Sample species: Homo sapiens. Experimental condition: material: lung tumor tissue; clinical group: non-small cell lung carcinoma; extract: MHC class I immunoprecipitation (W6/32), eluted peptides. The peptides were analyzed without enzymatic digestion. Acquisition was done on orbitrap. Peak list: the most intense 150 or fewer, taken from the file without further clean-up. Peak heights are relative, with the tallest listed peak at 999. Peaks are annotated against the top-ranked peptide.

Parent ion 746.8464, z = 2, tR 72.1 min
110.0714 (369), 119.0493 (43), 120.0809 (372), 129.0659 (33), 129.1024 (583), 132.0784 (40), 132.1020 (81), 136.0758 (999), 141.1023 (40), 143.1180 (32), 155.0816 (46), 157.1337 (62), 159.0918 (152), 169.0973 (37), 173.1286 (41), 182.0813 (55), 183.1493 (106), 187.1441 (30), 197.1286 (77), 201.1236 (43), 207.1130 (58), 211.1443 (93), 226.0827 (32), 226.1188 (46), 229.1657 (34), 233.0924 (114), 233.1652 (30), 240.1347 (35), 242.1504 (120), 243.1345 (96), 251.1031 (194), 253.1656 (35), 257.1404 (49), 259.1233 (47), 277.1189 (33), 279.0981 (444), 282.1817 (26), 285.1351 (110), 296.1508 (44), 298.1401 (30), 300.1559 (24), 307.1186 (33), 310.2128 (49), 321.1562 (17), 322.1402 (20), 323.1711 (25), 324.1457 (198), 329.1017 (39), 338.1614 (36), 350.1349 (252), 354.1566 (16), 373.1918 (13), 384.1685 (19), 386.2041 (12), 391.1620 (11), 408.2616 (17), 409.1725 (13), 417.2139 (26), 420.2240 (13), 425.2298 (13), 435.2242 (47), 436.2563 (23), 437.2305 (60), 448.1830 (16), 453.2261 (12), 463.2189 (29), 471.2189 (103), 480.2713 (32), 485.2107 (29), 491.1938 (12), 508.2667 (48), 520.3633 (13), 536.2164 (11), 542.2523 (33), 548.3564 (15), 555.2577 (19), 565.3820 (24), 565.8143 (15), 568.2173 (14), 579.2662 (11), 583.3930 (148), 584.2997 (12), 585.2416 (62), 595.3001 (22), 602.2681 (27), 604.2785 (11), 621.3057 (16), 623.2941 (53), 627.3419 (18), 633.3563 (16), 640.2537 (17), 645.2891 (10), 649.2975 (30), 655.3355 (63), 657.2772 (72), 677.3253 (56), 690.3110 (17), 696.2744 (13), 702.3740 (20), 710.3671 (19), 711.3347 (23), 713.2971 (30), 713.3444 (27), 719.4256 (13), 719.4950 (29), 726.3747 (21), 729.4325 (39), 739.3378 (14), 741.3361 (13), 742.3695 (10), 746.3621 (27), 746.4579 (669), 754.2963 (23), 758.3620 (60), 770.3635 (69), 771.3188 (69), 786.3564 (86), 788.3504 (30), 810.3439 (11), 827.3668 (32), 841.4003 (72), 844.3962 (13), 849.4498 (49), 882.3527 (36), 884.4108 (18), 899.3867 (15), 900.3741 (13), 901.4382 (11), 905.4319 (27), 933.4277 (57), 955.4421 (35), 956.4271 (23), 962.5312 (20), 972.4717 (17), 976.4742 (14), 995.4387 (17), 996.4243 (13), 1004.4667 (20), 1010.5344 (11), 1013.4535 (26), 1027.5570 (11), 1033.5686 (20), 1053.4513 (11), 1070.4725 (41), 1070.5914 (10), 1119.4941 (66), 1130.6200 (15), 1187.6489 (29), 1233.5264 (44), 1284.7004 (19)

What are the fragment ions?
y1 +L at 132.1020, y7 at 844.3962, b2 +YD at 279.0981, b3 +A at 350.1349, b4 +I at 463.2189, b5 +W at 649.2975, b6 +H at 786.3564, b7 +F at 933.4277, b8 +A at 1004.4667, b9 +D at 1119.4941, b10 +N at 1233.5264, y2-H2O at 242.1504, y2-NH3 at 243.1345, y4-H2O at 471.2189, y5-H2O at 542.2523, y6-NH3 at 690.3110, y7-NH3 at 827.3668, y8-NH3 at 1013.4535, a2 at 251.1031, a3 at 322.1402, a4 at 435.2242, a5 at 621.3057, a6 at 758.3620, a7 at 905.4319, a8 at 976.4742, internal HF-CO at 257.1404, internal HF at 285.1351, internal WH-CO at 296.1508, internal DAI at 300.1559, internal WH at 324.1457, internal IWH at 437.2305, internal FADN at 448.1830, internal AIWH at 508.2667, internal IWHF at 584.2997, Imm-H at 110.0714, Imm-F at 120.0809, Imm-Y at 136.0758, Imm-W at 159.0918

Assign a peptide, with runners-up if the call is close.
#1 YDAIWHFADNQL, probability 99%

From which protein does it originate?
Aquaporin-3 (AQP3, Q92482), residues 124 to 135.